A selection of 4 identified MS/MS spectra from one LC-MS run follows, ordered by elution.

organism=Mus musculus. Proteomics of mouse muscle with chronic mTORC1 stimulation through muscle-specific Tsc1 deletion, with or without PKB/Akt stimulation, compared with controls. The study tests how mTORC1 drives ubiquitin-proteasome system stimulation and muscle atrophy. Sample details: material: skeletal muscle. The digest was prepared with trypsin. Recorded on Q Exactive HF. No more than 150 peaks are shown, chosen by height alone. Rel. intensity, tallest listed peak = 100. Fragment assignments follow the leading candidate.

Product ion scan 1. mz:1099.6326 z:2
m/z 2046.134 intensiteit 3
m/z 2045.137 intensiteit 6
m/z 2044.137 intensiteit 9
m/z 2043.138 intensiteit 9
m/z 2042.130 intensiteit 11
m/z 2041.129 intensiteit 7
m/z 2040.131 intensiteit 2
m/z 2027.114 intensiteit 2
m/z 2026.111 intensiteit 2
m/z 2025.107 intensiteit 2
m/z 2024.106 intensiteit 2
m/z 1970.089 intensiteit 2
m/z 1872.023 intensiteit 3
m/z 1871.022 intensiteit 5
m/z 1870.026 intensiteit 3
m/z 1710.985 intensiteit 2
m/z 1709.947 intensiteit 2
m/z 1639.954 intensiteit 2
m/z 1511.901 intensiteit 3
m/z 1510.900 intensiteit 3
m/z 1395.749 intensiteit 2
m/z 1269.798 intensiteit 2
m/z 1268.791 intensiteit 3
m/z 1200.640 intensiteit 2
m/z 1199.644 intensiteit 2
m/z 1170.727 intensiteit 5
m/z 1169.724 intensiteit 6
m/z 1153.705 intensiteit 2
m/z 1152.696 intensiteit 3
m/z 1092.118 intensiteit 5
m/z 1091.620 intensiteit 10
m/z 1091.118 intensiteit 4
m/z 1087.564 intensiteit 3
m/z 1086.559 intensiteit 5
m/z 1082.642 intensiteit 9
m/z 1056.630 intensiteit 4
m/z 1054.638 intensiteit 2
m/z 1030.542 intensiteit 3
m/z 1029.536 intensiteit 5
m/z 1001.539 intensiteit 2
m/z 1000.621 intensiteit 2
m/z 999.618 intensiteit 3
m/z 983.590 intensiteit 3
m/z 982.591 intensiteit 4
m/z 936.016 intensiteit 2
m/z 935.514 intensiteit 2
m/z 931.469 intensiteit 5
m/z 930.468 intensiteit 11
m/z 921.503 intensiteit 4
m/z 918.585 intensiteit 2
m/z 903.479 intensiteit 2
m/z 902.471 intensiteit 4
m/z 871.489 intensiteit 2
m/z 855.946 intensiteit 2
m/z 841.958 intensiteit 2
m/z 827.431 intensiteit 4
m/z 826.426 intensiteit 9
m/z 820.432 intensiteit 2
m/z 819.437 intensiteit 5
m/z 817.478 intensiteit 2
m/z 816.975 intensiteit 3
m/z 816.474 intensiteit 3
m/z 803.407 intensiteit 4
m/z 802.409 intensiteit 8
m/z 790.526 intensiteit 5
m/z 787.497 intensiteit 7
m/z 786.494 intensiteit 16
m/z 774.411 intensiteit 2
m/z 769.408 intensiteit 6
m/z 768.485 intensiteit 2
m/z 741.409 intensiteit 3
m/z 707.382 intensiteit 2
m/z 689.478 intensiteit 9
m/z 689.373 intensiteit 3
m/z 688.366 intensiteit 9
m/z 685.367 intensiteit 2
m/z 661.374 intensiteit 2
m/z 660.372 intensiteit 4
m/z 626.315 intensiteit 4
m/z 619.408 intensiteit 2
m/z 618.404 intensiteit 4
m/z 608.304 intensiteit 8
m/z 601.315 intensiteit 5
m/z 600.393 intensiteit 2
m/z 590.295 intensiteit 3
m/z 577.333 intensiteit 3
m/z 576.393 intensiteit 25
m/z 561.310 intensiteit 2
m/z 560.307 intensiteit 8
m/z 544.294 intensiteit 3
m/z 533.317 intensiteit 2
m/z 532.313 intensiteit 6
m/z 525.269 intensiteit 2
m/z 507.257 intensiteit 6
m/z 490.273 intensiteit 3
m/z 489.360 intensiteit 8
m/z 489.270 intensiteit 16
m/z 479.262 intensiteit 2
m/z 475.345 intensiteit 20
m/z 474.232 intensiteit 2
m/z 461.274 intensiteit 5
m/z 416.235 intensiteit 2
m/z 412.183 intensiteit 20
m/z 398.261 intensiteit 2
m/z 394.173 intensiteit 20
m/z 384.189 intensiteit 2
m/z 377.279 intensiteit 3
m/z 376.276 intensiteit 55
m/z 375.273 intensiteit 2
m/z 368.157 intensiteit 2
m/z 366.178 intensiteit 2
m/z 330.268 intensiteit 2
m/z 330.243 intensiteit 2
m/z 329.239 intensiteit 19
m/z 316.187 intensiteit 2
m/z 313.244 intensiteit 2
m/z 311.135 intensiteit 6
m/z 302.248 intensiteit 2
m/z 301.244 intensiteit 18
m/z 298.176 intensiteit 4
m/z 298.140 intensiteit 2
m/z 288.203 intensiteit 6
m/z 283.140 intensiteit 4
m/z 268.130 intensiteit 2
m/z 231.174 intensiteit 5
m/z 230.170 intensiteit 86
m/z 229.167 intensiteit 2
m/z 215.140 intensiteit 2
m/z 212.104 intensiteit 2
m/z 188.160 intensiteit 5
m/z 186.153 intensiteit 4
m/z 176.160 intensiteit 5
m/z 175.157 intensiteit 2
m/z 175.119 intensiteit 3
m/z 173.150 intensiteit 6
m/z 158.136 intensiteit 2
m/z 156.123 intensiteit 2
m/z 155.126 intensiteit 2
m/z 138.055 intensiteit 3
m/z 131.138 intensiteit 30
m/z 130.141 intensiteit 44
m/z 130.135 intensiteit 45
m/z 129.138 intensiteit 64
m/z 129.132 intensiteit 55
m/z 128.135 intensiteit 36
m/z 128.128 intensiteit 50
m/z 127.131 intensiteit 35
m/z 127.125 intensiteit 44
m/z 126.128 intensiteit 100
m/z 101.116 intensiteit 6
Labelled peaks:
y(1) +K[TMT6plex]: 376.276
y(2) +L: 489.360
y(3) +E: 618.404
y(5) +PA: 786.494
y(7) +GR: 999.618
y(9) +GI: 1169.724
y(10) +V: 1268.791
y(12) +NQ: 1510.900
y(15) +C[Carbamidomethyl]AQ: 1870.026
y(15)^2: 935.514
b(1) +[TMT6plex]-V: 329.239
b(2) +C[Carbamidomethyl]: 489.270
b(3) +A: 560.307
b(4) +Q: 688.366
b(5) +N: 802.409
b(6) +Q: 930.468
b(7) +V: 1029.536
b(8) +G: 1086.559
b(9) +I: 1199.644
y(3)-18: 600.393
y(5)-18: 768.485
y(7)-17: 982.591
y(9)-17: 1152.696
b(11)-17: 1395.749
a(1): 301.244
a(2): 461.274
a(3): 532.313
a(4): 660.372
a(5): 774.411
a(6): 902.471
a(7): 1001.539
precursor-17^2: 1091.118
internal-PAE: 298.140
intact tag: 230.170
tag reporter: 126.128
tag reporter: 127.125
tag reporter: 127.131
tag reporter: 128.128
tag reporter: 128.135
tag reporter: 129.132
tag reporter: 129.138
tag reporter: 130.135
tag reporter: 130.141
tag reporter: 131.138
intact tag 13C: 231.174
a(1) 13C: 302.248
b(1) 13C: 330.243
y(1) 13C: 377.279
b(2) 13C: 490.273
a(3) 13C: 533.317
b(3) 13C: 561.310
y(3) 13C: 619.408
a(4) 13C: 661.374
b(4) 13C: 689.373
y(5) 13C: 787.497
b(5) 13C: 803.407
a(6) 13C: 903.479
b(6) 13C: 931.469
y(15)^2 13C: 936.016
y(7)-17 13C: 983.590
y(7) 13C: 1000.621
b(7) 13C: 1030.542
b(8) 13C: 1087.564
precursor-17^2 13C: 1091.620
precursor-17^2 13C2: 1092.118
y(9)-17 13C: 1153.705
y(9) 13C: 1170.727
b(9) 13C: 1200.640
y(10) 13C: 1269.798
y(12) 13C: 1511.901
y(15) 13C: 1871.022
y(15) 13C2: 1872.023
Match: [TMT6plex]-VC[Carbamidomethyl]AQNQVGIGRPAELK[TMT6plex]
Est. probability: 0.99

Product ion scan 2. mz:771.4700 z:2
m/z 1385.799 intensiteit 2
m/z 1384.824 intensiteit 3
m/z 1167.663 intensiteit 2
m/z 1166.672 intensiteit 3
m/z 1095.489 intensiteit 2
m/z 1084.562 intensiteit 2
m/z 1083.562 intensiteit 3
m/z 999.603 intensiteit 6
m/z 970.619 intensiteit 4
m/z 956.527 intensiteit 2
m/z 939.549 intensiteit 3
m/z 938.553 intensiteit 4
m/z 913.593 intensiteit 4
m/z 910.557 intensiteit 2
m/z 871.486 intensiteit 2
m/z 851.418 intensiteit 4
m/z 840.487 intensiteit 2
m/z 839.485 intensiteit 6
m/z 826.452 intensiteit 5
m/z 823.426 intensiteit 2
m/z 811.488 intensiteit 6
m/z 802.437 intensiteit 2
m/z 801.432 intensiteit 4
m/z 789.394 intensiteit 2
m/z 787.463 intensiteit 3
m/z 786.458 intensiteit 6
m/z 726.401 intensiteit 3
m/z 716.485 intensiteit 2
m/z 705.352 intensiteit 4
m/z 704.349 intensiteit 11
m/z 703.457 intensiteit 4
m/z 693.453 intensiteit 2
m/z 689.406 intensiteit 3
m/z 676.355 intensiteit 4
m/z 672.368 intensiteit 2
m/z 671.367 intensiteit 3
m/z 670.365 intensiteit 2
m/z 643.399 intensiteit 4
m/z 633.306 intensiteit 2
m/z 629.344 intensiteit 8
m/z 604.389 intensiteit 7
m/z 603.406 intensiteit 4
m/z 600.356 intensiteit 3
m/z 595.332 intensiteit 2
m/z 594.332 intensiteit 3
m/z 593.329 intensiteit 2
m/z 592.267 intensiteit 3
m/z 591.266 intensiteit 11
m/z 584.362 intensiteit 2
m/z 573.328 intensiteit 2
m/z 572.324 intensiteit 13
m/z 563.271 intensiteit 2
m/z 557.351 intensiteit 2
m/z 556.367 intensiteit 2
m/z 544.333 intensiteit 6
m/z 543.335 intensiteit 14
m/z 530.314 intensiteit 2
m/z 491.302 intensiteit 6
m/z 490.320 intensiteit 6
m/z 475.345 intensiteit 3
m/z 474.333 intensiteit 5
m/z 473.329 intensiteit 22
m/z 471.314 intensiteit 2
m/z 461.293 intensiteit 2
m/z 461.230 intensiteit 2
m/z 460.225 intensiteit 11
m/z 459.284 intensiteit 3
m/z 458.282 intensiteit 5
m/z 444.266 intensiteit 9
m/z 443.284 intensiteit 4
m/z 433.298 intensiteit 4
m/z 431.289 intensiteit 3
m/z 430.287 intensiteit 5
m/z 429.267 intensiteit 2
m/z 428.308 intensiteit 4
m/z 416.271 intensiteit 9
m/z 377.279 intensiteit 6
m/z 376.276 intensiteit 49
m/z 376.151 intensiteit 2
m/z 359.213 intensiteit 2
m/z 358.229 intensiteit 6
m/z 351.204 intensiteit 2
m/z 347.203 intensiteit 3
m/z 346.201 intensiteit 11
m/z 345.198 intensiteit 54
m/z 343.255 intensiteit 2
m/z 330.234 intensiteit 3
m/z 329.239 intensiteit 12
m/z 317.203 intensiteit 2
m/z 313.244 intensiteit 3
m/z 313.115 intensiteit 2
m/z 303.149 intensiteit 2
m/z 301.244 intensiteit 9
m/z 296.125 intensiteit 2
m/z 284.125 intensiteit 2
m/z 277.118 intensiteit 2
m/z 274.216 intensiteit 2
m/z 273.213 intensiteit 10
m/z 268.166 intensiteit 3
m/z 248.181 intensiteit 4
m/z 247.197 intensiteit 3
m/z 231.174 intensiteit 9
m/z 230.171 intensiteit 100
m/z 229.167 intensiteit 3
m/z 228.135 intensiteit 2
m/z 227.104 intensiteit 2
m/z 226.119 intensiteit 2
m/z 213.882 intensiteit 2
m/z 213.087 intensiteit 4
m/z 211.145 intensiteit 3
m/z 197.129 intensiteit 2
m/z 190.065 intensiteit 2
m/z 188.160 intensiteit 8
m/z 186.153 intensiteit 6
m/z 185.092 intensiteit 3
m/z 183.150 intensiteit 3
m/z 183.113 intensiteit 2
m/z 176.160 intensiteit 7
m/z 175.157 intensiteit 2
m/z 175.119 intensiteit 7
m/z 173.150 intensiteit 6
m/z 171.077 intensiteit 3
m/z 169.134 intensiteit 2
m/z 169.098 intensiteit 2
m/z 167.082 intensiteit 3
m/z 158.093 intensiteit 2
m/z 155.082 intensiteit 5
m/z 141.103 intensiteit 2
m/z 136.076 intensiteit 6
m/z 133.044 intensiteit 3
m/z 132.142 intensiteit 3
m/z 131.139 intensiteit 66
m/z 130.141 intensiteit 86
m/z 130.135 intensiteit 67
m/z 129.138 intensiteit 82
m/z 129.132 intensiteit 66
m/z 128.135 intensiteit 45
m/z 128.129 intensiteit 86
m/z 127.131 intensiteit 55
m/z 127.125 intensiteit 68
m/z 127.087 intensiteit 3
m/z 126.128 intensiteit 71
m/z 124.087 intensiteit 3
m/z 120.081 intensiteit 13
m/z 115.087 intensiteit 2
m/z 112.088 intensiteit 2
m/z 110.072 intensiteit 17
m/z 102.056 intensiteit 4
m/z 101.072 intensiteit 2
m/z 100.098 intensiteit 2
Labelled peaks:
y(1) +K[TMT6plex]: 376.276
y(2) +D: 491.302
y(3) +L: 604.389
y(4) +V: 703.457
y(6) +PL: 913.593
y(7) +G: 970.619
b(1) +[TMT6plex]-D: 345.198
b(2) +V: 444.266
b(3) +Q: 572.324
b(4) +G: 629.344
b(5) +P: 726.401
b(6) +L: 839.485
b(7) +V: 938.553
b(9) +LD: 1166.672
a(1): 317.203
a(2): 416.271
a(6): 811.488
a(7): 910.557
internal-GPL: 268.166
Q immonium: 101.072
intact tag: 230.171
tag reporter: 126.128
tag reporter: 127.125
tag reporter: 127.131
tag reporter: 128.129
tag reporter: 128.135
tag reporter: 129.132
tag reporter: 129.138
tag reporter: 130.135
tag reporter: 130.141
tag reporter: 131.139
tag reporter 13C: 132.142
intact tag 13C: 231.174
b(1) 13C: 346.201
b(1) 13C2: 347.203
y(1) 13C: 377.279
b(3) 13C: 573.328
b(6) 13C: 840.487
b(7) 13C: 939.549
Match: [TMT6plex]-DVQGPLVLDK[TMT6plex]
Est. probability: 0.99

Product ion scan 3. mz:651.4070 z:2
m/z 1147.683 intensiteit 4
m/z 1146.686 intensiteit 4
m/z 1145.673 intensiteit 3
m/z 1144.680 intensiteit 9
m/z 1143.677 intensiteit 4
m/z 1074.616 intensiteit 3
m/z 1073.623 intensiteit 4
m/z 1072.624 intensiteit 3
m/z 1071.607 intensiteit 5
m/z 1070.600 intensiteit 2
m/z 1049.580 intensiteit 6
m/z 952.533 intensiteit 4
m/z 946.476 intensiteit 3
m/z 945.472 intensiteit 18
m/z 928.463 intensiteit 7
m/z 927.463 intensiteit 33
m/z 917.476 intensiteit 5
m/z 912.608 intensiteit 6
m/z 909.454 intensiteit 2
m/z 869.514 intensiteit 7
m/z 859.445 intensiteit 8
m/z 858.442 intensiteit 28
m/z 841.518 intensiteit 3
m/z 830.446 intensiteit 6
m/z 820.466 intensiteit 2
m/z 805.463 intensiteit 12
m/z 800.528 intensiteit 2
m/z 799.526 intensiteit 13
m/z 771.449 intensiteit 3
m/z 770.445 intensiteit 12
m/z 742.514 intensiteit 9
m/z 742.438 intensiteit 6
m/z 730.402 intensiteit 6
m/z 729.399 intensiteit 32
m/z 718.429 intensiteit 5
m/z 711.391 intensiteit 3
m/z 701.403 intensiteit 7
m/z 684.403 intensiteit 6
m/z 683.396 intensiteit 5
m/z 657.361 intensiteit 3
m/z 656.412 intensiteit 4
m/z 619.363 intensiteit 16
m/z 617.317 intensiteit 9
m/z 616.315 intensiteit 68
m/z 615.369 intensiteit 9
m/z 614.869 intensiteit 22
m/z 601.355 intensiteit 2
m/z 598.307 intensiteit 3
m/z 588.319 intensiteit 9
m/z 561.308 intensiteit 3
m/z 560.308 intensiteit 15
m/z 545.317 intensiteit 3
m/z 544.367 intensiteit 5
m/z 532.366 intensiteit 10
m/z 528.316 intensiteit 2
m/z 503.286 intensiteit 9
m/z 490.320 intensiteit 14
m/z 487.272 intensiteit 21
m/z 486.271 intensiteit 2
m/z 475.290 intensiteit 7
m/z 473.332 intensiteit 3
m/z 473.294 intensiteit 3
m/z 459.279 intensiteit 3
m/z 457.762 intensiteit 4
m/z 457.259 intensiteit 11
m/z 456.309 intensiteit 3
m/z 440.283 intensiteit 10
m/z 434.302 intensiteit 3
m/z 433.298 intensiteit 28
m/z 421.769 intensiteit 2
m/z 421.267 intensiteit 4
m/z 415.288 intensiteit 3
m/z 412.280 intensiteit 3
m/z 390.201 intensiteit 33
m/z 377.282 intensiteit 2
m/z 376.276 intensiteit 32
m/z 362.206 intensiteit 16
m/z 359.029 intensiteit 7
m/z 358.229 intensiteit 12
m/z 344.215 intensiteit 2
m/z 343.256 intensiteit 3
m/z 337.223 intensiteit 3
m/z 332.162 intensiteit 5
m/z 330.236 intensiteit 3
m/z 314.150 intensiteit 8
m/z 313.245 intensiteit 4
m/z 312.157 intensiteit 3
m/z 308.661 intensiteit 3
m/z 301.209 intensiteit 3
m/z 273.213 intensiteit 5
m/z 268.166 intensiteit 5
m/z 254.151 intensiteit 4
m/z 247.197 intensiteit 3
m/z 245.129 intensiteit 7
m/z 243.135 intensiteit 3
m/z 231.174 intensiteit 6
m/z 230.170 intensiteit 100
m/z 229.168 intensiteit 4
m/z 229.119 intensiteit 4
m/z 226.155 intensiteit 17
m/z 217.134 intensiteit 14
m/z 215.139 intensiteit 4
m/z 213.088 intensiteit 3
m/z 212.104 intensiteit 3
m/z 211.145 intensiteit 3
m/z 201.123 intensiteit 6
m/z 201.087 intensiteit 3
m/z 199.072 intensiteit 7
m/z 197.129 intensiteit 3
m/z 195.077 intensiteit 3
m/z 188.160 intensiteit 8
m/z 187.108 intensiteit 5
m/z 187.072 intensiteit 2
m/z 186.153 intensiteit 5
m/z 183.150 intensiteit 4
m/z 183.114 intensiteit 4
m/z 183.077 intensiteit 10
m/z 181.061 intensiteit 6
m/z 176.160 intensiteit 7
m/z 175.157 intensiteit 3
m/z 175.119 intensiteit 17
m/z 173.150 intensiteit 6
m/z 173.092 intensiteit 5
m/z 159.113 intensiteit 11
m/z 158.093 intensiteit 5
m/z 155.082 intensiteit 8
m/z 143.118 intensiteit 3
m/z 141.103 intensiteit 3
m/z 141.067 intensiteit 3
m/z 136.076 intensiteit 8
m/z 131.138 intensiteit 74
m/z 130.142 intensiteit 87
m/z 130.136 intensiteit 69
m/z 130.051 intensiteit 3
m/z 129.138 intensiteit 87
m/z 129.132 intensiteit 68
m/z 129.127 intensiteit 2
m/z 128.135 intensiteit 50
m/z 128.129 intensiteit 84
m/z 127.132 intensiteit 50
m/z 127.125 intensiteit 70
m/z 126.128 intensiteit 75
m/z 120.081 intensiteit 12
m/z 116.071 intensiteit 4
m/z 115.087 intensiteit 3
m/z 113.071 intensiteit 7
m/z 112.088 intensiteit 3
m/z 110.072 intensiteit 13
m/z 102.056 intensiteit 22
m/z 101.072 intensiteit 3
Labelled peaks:
y(1) +K[TMT6plex]: 376.276
y(2) +G: 433.298
y(3) +V: 532.366
y(6) +GPL: 799.526
y(7) +L: 912.608
b(1) +[TMT6plex]-C[Carbamidomethyl]: 390.201
b(2) +L: 503.286
b(3) +G: 560.308
b(4) +P: 657.361
b(5) +L: 770.445
b(6) +V: 869.514
y(2)-18: 415.288
a(1): 362.206
a(2): 475.290
a(6): 841.518
intact tag: 230.170
tag reporter: 126.128
tag reporter: 127.125
tag reporter: 127.132
tag reporter: 128.129
tag reporter: 128.135
tag reporter: 129.127
tag reporter: 129.132
tag reporter: 129.138
tag reporter: 130.136
tag reporter: 130.142
tag reporter: 131.138
intact tag 13C: 231.174
y(1) 13C: 377.282
y(2) 13C: 434.302
b(3) 13C: 561.308
b(5) 13C: 771.449
y(6) 13C: 800.528
Match: [TMT6plex]-C[Carbamidomethyl]LGPLVGK[TMT6plex]
Est. probability: 0.99

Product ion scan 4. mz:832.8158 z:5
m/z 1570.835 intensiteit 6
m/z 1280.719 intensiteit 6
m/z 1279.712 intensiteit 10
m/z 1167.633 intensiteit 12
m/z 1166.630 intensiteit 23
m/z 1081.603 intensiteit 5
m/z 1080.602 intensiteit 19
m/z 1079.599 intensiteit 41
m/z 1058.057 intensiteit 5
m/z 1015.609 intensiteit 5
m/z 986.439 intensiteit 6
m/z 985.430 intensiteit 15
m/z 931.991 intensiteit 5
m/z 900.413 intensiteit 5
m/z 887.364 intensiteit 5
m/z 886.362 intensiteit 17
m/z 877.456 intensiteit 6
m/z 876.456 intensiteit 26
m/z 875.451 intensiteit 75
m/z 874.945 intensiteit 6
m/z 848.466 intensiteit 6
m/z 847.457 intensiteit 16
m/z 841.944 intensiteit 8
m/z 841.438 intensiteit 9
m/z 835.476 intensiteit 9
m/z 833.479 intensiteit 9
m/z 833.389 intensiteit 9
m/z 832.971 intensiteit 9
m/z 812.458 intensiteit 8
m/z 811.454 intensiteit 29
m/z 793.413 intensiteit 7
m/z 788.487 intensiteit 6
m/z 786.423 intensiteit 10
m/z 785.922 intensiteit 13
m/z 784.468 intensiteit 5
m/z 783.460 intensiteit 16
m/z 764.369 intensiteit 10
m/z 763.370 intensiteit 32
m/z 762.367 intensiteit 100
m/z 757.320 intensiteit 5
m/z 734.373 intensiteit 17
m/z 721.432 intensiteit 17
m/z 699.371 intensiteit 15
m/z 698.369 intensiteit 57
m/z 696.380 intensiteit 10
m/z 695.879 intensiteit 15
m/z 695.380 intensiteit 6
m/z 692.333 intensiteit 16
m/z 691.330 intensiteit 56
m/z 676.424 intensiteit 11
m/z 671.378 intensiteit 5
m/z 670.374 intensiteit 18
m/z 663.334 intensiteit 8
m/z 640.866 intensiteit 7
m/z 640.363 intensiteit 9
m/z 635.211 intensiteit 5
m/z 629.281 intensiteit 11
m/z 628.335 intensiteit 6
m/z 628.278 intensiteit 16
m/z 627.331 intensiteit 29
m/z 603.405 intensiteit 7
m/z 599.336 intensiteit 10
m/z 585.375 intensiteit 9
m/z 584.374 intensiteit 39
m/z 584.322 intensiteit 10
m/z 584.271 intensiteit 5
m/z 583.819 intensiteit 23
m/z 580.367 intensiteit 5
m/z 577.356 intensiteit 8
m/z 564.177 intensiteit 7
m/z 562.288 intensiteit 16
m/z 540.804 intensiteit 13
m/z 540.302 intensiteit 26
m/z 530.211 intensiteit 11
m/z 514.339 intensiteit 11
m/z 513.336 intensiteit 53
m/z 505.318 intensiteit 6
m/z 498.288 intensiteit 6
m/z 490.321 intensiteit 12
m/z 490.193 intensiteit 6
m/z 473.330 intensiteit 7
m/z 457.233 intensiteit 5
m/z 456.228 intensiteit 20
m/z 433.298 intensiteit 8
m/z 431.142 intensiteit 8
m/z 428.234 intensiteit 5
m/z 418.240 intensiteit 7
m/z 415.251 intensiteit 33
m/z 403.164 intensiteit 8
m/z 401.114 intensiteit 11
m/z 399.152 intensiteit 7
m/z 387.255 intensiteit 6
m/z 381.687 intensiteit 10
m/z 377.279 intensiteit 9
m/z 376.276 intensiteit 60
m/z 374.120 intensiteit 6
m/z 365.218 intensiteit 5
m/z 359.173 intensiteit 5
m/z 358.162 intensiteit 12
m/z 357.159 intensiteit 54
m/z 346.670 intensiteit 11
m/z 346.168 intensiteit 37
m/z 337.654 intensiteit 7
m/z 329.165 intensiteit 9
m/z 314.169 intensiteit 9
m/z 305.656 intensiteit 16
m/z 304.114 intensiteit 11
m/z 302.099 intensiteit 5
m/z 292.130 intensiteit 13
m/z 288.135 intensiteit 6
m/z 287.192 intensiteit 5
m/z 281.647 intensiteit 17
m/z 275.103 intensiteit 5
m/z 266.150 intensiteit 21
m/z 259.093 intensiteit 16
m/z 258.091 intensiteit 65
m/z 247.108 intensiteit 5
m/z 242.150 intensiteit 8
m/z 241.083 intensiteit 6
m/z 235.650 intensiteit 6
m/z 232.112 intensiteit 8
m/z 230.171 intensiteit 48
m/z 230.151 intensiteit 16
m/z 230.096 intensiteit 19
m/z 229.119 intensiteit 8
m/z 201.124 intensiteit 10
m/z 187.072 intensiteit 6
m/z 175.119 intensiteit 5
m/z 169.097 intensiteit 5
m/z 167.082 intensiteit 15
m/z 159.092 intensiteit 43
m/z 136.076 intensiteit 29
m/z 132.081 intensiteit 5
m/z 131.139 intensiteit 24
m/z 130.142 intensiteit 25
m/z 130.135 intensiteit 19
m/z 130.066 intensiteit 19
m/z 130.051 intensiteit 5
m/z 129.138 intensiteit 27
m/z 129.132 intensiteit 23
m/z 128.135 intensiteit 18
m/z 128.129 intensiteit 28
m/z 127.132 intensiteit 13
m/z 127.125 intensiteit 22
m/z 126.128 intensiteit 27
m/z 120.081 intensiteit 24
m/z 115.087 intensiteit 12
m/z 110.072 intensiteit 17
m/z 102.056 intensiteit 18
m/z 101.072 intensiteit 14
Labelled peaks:
y(1) +K[TMT6plex]: 376.276
y(2) +H: 513.336
y(3) +A: 584.374
y(4) +H: 721.432
y(5) +N: 835.476
y(5)^2: 418.240
y(7) +PF: 1079.599
y(7)^2: 540.302
y(8) +S: 1166.630
y(8)^2: 583.819
y(9) +L: 1279.712
y(9)^2: 640.363
y(11) +YQ: 1570.835
y(11)^2: 785.922
y(16)^2: 1058.057
b(1) +[TMT6plex]-G: 287.192
b(2) +Q: 415.251
b(3) +M[Oxidation]: 562.288
b(4) +E: 691.330
b(5) +A: 762.367
b(6) +I: 875.451
y(10)-18^2: 695.380
y(10)-17^2: 695.879
y(12)-17^2: 841.438
b(3)-64: 498.288
b(4)-64: 627.331
b(5)-64: 698.369
b(6)-64: 811.454
a(2): 387.255
a(4): 663.334
a(5): 734.373
a(6): 847.457
internal-LS: 201.124
internal-EV: 229.119
internal-PC[Carbamidomethyl]-28: 230.096
internal-EE-18: 241.083
internal-IQ: 242.150
internal-PC[Carbamidomethyl]: 258.091
internal-EE: 259.093
internal-WT: 288.135
internal-QY: 292.130
internal-GDE: 302.099
internal-TSD: 304.114
internal-EAI: 314.169
internal-PC[Carbamidomethyl]V: 357.159
internal-EEV: 358.162
internal-C[Carbamidomethyl]VV: 359.173
internal-DEE: 374.120
internal-GDEE: 431.142
internal-PC[Carbamidomethyl]VV: 456.228
internal-WTSD: 490.193
internal-PC[Carbamidomethyl]VVGD: 628.278
Q immonium: 101.072
E immonium: 102.056
H immonium: 110.072
F immonium: 120.081
Y immonium: 136.076
W immonium: 159.092
intact tag: 230.171
tag reporter: 126.128
tag reporter: 127.125
tag reporter: 127.132
tag reporter: 128.129
tag reporter: 128.135
tag reporter: 129.132
tag reporter: 129.138
tag reporter: 130.135
tag reporter: 130.142
tag reporter: 131.139
y(1) 13C: 377.279
internal-PC[Carbamidomethyl]VV 13C: 457.233
y(2) 13C: 514.339
y(7)^2 13C: 540.804
y(8)^2 13C: 584.322
y(3) 13C: 585.375
b(4)-64 13C: 628.335
internal-PC[Carbamidomethyl]VVGD 13C: 629.281
y(9)^2 13C: 640.866
b(4) 13C: 692.333
y(10)-17^2 13C: 696.380
b(5)-64 13C: 699.371
b(5) 13C: 763.370
b(5) 13C2: 764.369
y(11)^2 13C: 786.423
b(6)-64 13C: 812.458
y(12)-17^2 13C: 841.944
a(6) 13C: 848.466
b(6) 13C: 876.456
b(6) 13C2: 877.456
y(7) 13C: 1080.602
y(7) 13C2: 1081.603
y(8) 13C: 1167.633
y(9) 13C: 1280.719
Match: [TMT6plex]-GQM[Oxidation]EAIPC[Carbamidomethyl]VVGDEEVWTSDIQYQLSPFNHAHK[TMT6plex]
Est. probability: 0.99